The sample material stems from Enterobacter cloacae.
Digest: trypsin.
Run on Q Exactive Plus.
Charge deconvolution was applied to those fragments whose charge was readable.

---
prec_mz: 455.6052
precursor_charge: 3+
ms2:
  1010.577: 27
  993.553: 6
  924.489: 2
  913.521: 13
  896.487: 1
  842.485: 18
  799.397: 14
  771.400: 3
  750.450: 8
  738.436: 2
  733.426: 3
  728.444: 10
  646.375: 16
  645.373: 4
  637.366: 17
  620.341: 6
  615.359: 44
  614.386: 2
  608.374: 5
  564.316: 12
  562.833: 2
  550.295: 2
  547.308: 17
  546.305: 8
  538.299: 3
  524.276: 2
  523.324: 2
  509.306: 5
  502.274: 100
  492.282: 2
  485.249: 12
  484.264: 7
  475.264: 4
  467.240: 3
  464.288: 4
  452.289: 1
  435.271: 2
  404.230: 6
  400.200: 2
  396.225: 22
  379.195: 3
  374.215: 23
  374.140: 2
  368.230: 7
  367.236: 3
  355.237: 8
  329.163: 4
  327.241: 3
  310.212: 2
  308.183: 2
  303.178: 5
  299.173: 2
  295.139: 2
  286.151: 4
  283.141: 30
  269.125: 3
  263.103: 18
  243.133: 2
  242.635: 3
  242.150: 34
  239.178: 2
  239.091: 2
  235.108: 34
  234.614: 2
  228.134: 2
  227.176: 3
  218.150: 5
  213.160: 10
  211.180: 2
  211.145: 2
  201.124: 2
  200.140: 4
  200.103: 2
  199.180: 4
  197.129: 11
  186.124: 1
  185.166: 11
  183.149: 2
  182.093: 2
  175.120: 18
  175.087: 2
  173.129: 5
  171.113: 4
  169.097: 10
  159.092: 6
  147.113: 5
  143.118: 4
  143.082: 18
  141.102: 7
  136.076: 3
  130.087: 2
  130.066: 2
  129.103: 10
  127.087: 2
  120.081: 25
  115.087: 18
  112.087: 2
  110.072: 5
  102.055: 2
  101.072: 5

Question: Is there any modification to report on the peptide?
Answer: The answer is no.

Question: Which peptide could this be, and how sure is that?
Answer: AAVLPANLIQAQR
Assignment confidence: 99%

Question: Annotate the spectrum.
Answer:
| m/z | ion |
|---|---|
| 175.120 | y1 |
| 303.178 | y2 |
| 374.215 | y3 |
| 502.274 | y4 |
| 615.359 | y5 |
| 308.183 | y5 2+ |
| 728.444 | y6 |
| 842.485 | y7 |
| 913.521 | y8 |
| 1010.577 | y9 |
| 143.082 | b2 |
| 242.150 | b3 |
| 355.237 | b4 |
| 452.289 | b5 |
| 523.324 | b6 |
| 637.366 | b7 |
| 750.450 | b8 |
| 286.151 | y2-NH3 |
| 484.264 | y4-H2O |
| 485.249 | y4-NH3 |
| 993.553 | y9-NH3 |
| 620.341 | b7-NH3 |
| 733.426 | b8-NH3 |
| 115.087 | a2 |
| 327.241 | a4 |
| 141.102 | int(PA-CO) |
| 143.118 | int(AV-CO) |
| 169.097 | int(PA) |
| 171.113 | int(AV) |
| 183.149 | int(LP-CO) |
| 185.166 | int(VL-CO) |
| 199.180 | int(LI-CO) |
| 200.103 | int(QA) |
| 200.140 | int(NL-CO) |
| 211.145 | int(LP) |
| 213.160 | int(VL) |
| 227.176 | int(LI) |
| 228.134 | int(NL) |
| 283.141 | int(PAN) |
| 299.173 | int(ANL) |
| 310.212 | int(VLP) |
| 396.225 | int(LPAN) |
| 509.306 | int(PANLI) |
| 101.072 | immonium Q |
| 112.087 | immonium R-NH3 |

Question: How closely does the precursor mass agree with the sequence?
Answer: By calculation the m/z is 455.6051, which means an error of +0.1 ppm.

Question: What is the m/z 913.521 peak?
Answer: m/z 913.521 is identified as y8, representing the last 8 residues (ANLIQAQR), charge 1+.